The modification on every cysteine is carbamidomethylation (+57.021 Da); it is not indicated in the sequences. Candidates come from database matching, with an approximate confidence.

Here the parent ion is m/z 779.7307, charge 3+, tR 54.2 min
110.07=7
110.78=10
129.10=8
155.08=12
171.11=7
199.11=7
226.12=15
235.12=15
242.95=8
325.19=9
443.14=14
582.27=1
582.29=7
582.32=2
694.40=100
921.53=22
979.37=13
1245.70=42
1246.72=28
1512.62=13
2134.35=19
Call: TPEEFSCGAIPGAVNIPHTALR - low
Ions assigned:
y6 694.40
y8 921.53
y12 1245.70
b2 199.11
b9 979.37
a2 171.11
int. PG 155.08
int. PGA 226.12
int. PH 235.12
int. NIP 325.19
immonium H 110.07

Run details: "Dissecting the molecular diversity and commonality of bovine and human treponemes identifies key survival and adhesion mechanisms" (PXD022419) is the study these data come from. Experimental condition: material: cell pellet. Proteins were cut into peptides with trypsin. The peptides were measured on Q Exactive.